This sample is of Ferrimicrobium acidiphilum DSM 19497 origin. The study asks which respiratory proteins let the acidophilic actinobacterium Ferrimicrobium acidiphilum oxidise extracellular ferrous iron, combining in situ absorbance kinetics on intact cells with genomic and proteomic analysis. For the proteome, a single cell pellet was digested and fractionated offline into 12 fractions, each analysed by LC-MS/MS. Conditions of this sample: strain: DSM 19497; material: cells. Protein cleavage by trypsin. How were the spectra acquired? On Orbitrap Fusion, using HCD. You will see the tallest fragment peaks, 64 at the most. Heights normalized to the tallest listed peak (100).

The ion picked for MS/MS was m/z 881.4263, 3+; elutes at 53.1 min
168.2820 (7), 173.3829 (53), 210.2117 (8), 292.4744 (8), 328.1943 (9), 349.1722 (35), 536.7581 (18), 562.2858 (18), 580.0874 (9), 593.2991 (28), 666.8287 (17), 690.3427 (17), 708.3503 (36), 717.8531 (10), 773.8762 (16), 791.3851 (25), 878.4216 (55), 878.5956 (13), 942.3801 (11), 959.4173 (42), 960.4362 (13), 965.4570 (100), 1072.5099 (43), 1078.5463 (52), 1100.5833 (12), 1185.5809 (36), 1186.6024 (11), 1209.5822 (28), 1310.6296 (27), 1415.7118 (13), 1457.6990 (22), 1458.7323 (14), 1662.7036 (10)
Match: MTDPENTAVLLFTMLSSTQNVSDK
Est. probability: 99%
Also possible: none close
Chemical formula: C112H184N28O41S2; Mass error: -1.7 ppm; Backbone bonds with an ion: 12 of 23; Protein's organism: Ferrimicrobium acidiphilum; Measured neutral mass: 2641.257 Da
Fragment matches:
168.2820 7 n/a
173.3829 53 n/a
210.2117 8 n/a
292.4744 8 n/a
328.1943 9 n/a
349.1722 35 y3
536.7581 18 n/a
562.2858 18 y5
580.0874 9 n/a
593.2991 28 n/a
666.8287 17 n/a
690.3427 17 y6
708.3503 36 n/a
717.8531 10 n/a
773.8762 16 n/a
791.3851 25 y7
878.4216 55 y8
878.5956 13 n/a
942.3801 11 b9-NH3
959.4173 42 b9
960.4362 13 n/a
965.4570 100 y9
1072.5099 43 b10
1078.5463 52 y10
1100.5833 12 n/a
1185.5809 36 b11
1186.6024 11 n/a
1209.5822 28 y11
1310.6296 27 y12
1415.7118 13 n/a
1457.6990 22 y13
1458.7323 14 n/a
1662.7036 10 n/a